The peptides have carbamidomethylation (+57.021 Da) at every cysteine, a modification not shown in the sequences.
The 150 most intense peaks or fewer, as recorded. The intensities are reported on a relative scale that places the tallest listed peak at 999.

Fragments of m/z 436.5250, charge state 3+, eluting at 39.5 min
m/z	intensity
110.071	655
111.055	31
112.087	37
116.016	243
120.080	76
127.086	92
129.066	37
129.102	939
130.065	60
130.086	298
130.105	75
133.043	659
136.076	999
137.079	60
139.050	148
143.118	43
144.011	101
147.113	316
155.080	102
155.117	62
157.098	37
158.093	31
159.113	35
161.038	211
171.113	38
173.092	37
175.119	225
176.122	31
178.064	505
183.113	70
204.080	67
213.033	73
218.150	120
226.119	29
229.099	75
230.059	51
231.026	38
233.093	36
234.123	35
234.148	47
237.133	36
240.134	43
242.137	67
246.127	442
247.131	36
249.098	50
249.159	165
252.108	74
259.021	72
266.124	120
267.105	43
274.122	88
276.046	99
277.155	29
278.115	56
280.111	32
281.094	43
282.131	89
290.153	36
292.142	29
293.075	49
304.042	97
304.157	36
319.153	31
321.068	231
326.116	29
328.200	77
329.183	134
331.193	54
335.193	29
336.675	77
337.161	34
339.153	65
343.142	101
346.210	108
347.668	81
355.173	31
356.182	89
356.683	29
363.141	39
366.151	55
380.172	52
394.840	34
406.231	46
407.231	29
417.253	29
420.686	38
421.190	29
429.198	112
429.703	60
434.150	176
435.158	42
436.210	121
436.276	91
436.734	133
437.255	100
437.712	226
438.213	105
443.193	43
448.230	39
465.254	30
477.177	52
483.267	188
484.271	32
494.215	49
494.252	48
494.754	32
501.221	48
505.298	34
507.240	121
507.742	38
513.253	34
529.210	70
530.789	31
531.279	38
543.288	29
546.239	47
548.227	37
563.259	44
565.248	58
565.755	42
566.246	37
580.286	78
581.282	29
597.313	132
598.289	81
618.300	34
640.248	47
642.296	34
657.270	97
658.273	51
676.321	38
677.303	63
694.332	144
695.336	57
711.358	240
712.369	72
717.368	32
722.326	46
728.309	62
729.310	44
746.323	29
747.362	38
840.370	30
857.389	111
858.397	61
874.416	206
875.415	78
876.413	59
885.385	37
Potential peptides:
- CCLYNNHQAK (99%)
Molecular formula: C53H82N18O17S2 | Calculated mass: 1306.5547 Da | Precursor mass error: -1.1 ppm | Share of listed intensity explained: 55% | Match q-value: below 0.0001 | From protein: N-alpha-acetyltransferase 35, NatC auxiliary subunit (Naa35, Q6PHQ8) | Location: 409-418 | Measured neutral mass: 1306.553 Da | Order taken from the database: none
Identified fragments: 110.071 is immonium H, 129.102 is y1-H2O, 130.086 is y1-NH3, 130.105 is y1-H2O iso1, 133.043 is a1, 136.076 is immonium Y, 137.079 is immonium Y iso1, 147.113 is y1, 218.150 is y2, 242.137 is y4++, 246.127 is int(CL-CO), 247.131 is int(CL-CO) iso1, 249.159 is int(LY-CO), 252.108 is int(NH), 266.124 is int(HQ), 274.122 is int(CL), 277.155 is int(LY), 278.115 is int(YN), 292.142 is y7+++, 293.075 is a2, 321.068 is b2, 328.200 is y3-H2O, 329.183 is y3-NH3, 337.161 is int(HQA), 346.210 is y3, 347.668 is y6-NH3++, 356.182 is y6++, 356.683 is y6++ iso1, 366.151 is int(NNH), 429.198 is y7-NH3++, 429.703 is y7-NH3++ iso1, 434.150 is b3, 435.158 is b3 iso1, 465.254 is y4-H2O, 483.267 is y4, 484.271 is y4 iso1, 494.252 is y8++, 494.754 is y8++ iso1, 580.286 is y5-NH3, 597.313 is y5, 694.332 is y6-NH3, 695.336 is y6-NH3 iso1, 711.358 is y6, 857.389 is y7-NH3, 858.397 is y7-NH3 iso1, 874.416 is y7, 875.415 is y7 iso1, 876.413 is y7 iso2

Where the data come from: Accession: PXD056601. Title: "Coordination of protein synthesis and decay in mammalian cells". Species: Mus musculus. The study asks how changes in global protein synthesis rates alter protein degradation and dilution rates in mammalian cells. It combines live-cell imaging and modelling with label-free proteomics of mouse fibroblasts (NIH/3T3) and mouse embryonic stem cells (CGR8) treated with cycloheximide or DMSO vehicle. Proteolysis: trypsin. Mass spectrometer Orbitrap Exploris 480, fragmentation HCD.